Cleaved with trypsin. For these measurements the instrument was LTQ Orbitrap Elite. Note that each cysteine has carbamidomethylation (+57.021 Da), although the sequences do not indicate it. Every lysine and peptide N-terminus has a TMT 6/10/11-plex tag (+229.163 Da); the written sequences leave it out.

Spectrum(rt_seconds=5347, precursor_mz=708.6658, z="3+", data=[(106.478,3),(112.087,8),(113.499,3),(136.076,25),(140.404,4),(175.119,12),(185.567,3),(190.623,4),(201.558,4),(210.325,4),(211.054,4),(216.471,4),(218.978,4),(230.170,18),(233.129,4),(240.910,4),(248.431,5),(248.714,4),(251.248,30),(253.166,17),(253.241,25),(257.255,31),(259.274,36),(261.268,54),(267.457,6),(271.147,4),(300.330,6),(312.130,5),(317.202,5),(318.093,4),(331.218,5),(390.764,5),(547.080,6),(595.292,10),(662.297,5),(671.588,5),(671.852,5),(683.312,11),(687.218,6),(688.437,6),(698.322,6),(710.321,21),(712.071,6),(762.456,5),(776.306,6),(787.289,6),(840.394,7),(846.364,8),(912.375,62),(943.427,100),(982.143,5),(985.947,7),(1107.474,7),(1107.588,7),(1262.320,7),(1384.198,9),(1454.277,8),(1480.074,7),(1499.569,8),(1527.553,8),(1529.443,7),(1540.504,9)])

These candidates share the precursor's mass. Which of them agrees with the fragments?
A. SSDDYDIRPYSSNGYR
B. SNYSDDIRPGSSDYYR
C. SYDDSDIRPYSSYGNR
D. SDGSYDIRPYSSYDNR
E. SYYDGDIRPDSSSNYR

Candidate C. b and y ions matched: 6 for A, 2 for B, 8 for C, 2 for D and 2 for E.

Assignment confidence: 0.99
Fragment assignments:
immonium R-17	112.09
immonium Y	136.08
y1	175.12
tag ion	230.17
b1	317.20
internal DDS	318.09
b3	595.29
y6	683.31
b4	710.32
y7	846.36
b6	912.38
y8	943.43